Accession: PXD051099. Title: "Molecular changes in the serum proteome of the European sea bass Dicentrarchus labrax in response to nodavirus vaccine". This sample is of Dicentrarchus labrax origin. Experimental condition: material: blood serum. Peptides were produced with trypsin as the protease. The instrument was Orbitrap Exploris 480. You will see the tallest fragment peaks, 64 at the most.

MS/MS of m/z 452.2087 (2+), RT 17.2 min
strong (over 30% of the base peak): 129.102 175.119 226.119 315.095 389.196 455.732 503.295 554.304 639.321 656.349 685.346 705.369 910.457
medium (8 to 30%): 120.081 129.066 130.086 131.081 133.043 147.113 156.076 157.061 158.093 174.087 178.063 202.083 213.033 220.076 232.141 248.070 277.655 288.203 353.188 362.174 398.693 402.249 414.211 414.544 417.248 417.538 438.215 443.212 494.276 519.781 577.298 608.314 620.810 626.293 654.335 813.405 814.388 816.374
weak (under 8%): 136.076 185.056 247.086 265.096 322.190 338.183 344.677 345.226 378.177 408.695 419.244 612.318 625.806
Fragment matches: 175.119 y1, 232.141 y2, 345.226 y3, 402.249 y4, 503.295 y5, 656.349 y6, 816.374 y7, 408.695 y7(2+), 248.070 b2, 158.093 y1-NH3, 639.321 y6-NH3, 220.076 a2, 133.043 imm C(cam)
Hits: {"SC[Carbamidomethyl]H[Oxidation]TGLGR": "90%"}
Mass error: -0.0 ppm
Backbone bonds with an ion: 7 of 7
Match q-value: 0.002
Observed mass: 902.403 Da